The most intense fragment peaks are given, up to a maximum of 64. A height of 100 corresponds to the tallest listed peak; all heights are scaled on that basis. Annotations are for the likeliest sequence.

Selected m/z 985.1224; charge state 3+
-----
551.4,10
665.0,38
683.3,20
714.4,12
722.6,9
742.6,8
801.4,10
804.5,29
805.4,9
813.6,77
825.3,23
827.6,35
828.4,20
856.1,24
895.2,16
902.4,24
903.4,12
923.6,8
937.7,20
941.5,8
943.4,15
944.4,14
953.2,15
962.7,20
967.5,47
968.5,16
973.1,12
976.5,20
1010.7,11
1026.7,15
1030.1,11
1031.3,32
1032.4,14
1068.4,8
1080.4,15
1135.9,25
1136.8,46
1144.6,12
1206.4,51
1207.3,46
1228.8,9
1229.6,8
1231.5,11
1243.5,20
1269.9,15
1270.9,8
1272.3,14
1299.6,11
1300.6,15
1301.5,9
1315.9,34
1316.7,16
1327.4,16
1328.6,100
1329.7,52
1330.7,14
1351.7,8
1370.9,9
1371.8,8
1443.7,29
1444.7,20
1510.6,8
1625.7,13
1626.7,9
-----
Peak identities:
y5 551.4
y12++ 665.0
b6 683.3
y6 714.4
y13++ 722.6
y7 801.4
b15-H2O++ 804.5
b15++ 813.6
y15++ 827.6
y16++ 856.1
b8 895.2
y8 902.4
y8 M+1 903.4
y17++ 937.7
b19++ 1026.7
y19++ 1030.1
y9 1031.3
y9 M+1 1032.4
b10 1080.4
y21++ 1135.9
y10 1144.6
y23++ 1228.8
y11 1231.5
b11 1243.5
y24++ 1272.3
b12 1300.6
b12 M+1 1301.5
y25++ 1315.9
y12 1328.6
y12 M+1 1329.7
b25-H2O++ 1351.7
y13 1443.7
y13 M+1 1444.7
b14 1510.6
b15 1625.7
b15 M+1 1626.7
Peptide candidates:
1) C[Carbamidomethyl]YSSGKPN[Deamidated]GQYGPIDPSLETSYGFLSK (strong)
Modifications: carbamidomethylation on C1 and deamidation on N8 | Monoisotopic mass: 2952.3488 Da | Mass error: -1.1 ppm | Cleavages seen: 17 of 26 | Measured neutral mass: 2952.345 Da

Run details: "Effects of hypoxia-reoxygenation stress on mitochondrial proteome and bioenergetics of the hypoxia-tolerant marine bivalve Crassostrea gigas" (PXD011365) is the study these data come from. The origin of the sample is Magallana gigas. Proteins were proteolysed with trypsin. Expect fragment mass errors of up to 0.5 m/z.